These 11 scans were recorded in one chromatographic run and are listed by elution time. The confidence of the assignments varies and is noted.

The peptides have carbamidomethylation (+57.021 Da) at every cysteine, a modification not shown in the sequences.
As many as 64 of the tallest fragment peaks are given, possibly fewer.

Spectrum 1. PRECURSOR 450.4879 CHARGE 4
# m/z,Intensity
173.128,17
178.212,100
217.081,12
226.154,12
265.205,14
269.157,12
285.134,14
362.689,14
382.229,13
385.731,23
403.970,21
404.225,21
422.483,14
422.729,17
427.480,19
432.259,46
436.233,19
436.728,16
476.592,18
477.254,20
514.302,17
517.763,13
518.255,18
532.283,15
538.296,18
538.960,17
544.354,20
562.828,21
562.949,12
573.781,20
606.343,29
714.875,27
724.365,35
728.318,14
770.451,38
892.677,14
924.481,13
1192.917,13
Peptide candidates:
1. [+42.0106]-SK[+114.0429]SESPKEPEQLRK | good
Precursor error: +0.2 ppm
Matched intensity: 21%
Fragment matches:
mz,ion
544.35,y4
770.45,y6 +PE
385.73,y6^2
514.30,y8^2 +KE
562.83,y9^2 +P
606.34,y10^2 +S
476.59,y12^3 +SE

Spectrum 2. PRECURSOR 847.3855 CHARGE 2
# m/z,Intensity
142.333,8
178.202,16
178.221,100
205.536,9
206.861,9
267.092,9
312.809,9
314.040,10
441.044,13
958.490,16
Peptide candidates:
1. EMDQTMAANAQK[+114.0429]NK | tentative
2. EMDQTMAANAQKNK[+114.0429] | speculative
Too few site-determining ions to place the modification firmly.
Fragment matches (first sequence):
mz,ion
958.49,y8

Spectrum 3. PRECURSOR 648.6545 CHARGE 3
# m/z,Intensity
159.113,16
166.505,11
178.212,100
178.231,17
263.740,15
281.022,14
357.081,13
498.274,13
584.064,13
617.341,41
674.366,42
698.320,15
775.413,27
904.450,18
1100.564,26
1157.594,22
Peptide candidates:
1. SGQGDALASGPVETGPMK[+114.0429]K | good
Precursor error: -0.1 ppm
Matched intensity: 44%
Fragment matches:
mz,ion
617.34,y4
674.37,y5 +G
775.41,y6 +T
904.45,y7 +E
1100.56,y9 +PV
1157.59,y10 +G

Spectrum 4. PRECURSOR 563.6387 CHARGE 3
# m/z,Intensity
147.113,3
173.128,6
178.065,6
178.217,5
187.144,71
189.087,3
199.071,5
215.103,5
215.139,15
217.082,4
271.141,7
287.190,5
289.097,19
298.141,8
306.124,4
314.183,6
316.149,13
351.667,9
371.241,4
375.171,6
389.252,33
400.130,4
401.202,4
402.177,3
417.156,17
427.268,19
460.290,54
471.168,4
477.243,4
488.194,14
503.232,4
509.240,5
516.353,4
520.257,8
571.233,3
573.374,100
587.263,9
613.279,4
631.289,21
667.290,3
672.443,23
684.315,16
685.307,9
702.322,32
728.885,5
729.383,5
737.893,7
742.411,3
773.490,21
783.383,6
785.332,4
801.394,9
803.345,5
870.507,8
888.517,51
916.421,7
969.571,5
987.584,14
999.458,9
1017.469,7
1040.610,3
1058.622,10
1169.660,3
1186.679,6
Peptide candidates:
1. EMK[+114.0429]QATDLKAAQLK | good
Precursor error: +0.9 ppm
Matched intensity: 19%
Fragment matches:
mz,ion
147.11,y1 +K
987.58,y9
1058.62,y10 +A
1186.68,y11 +Q
503.23,b3 +EMK[+114.0429]
631.29,b4 +Q
316.15,b4^2
702.32,b5 +A
351.67,b5^2
969.57,y9-H2O
1040.61,y10-H2O
1169.66,y11-NH3
613.28,b4-H2O
684.32,b5-H2O
685.31,b5-NH3

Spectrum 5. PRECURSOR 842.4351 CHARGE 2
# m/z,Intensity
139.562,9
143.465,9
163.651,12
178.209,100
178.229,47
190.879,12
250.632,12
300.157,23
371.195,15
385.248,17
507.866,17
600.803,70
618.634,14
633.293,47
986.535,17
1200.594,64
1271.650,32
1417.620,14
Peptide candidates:
1. IEGLAPK[+114.0429]LDPEEMK | good
Precursor error: +0.4 ppm
Matched intensity: 47%
Fragment matches:
mz,ion
633.29,y5
1200.59,y9
600.80,y9^2
1271.65,y10 +A
300.16,b3 +IEG
371.20,int(EGLA)

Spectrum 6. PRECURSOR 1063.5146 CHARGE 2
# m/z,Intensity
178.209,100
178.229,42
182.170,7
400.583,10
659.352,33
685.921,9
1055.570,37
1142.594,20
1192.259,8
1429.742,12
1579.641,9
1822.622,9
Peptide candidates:
1. SFTETMSSLSPGK[+114.0429]PWQTK | tentative
Fragment matches:
mz,ion
659.35,y5
1055.57,y8 +PGK[+114.0429]
1142.59,y9 +S
1429.74,y12 +SSL

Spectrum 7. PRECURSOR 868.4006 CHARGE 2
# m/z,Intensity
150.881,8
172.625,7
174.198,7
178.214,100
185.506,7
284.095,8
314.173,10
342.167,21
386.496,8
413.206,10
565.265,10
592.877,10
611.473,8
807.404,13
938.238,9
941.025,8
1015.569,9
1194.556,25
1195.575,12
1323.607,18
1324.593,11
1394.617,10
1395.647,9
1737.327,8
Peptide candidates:
1. [+42.0106]-ADLAECNIK[+114.0429]VMCR | good
Precursor error: +0.9 ppm
Matched intensity: 34%
Fragment matches:
mz,ion
565.27,y4
807.40,y5 +K[+114.0429]
1194.56,y8 +CNI
1323.61,y9 +E
1394.62,y10 +A
342.17,b3 +[+42.0106]-ADL
413.21,b4 +A
314.17,a3

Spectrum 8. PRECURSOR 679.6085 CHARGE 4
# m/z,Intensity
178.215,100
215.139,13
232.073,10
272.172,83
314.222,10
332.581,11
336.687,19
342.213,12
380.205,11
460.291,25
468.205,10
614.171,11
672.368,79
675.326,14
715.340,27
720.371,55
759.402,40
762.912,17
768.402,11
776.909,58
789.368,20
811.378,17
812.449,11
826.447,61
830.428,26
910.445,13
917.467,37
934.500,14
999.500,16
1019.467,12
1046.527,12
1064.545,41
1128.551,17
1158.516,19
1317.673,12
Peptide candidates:
1. K[+114.0429]VTSVVFHPSQDLVFSASPDATIR | good
Precursor error: +0.8 ppm
Matched intensity: 57%
Fragment matches:
mz,ion
460.29,y4
672.37,y6 +PD
336.69,y6^2
759.40,y7 +S
380.21,y7^2
830.43,y8 +A
917.47,y9 +S
1064.55,y10 +F
342.21,b2 +K[+114.0429]V
720.37,b12^2
776.91,b13^2 +L
826.45,b14^2 +V
1128.55,b20^2
1046.53,y10-H2O
768.40,b13-NH3^2
934.50,b16-H2O^2
314.22,a2
215.14,int(TI)

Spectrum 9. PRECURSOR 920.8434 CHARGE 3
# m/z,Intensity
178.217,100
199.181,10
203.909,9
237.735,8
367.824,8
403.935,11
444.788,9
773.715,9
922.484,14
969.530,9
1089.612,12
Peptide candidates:
1. ILTGGADKNVVVFDK[+114.0429]SSEQILATLK | tentative
2. ILTGGADK[+114.0429]NVVVFDKSSEQILATLK | speculative
Too few site-determining ions to place the modification firmly.
Fragment matches (first sequence):
mz,ion
1089.61,y10
969.53,b10
199.18,a2

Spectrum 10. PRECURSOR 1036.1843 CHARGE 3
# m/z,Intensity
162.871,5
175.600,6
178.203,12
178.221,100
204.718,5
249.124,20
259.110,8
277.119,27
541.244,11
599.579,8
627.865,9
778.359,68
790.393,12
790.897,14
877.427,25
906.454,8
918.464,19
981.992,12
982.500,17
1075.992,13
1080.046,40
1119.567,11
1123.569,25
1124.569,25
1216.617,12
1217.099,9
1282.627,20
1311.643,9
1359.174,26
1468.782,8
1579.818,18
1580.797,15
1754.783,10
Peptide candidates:
1. EFLPTSWSPVGAGPTPSLYK[+114.0429]VPCATAMK | good
Precursor error: +0.2 ppm
Matched intensity: 52%
Fragment matches:
mz,ion
778.36,y7
877.43,y8 +V
1119.57,y9 +K[+114.0429]
1282.63,y10 +Y
981.99,y18^2
1080.05,y20^2 +PV
1123.57,y21^2 +S
1216.62,y22^2 +W
1359.17,y25^2 +PTS
906.45,y25^3
277.12,b2 +EF
259.11,b2-H2O
1311.64,b13-H2O
249.12,a2
982.50,y18^2 13C

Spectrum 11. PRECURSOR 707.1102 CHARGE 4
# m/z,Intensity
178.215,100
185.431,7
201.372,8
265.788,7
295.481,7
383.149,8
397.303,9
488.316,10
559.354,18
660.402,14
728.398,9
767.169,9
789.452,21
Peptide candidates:
1. VGAGDSQLK[+114.0429]GVSTFMAEMLETASILR | tentative
Fragment matches:
mz,ion
488.32,y4
559.35,y5 +A
660.40,y6 +T
789.45,y7 +E

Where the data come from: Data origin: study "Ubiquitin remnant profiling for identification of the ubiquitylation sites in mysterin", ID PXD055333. The sample analysed here came from Homo sapiens. Recorded for this sample: strain: HEK293T; material: cells; genotype: mysterin RING finger mutant (H4014N) overexpression; extract: K-ε-GG ubiquitin remnant peptide enrichment. The proteins had been digested by trypsin. How were the spectra acquired? On Orbitrap Fusion Lumos, using HCD.